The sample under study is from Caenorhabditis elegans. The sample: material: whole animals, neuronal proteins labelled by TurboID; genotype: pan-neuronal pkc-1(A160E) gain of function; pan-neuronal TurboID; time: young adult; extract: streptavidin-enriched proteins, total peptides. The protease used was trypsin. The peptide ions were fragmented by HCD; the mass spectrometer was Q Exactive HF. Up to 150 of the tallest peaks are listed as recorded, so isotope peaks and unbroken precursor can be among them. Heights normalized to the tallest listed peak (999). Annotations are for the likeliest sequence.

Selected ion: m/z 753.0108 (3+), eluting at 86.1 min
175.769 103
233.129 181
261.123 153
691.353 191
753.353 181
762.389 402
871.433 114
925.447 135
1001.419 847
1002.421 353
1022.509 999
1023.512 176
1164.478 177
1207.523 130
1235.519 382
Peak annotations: 233.129 = int PY-CO | 261.123 = int PY | 691.353 = y7 | 762.389 = y8 | 925.447 = y9 | 1001.419 = b9 | 1002.421 = b9 M+1 | 1022.509 = y10 | 1023.512 = y10 M+1 | 1164.478 = b10 | 1207.523 = a11 | 1235.519 = b11
Putative peptide: RTETPDDGEYAPYAGTGPGFR - probable
Modifications: none
Formula: C98H141N27O35
Calculated monoisotopic mass: 2256.0083 Da
Intensity explained: 91%
Bond coverage: 6 of 20
Protein's organism: Caenorhabditis elegans
Neutral mass: 2256.011 Da
Residues whose order the peaks leave open: R1-E9, G15-R21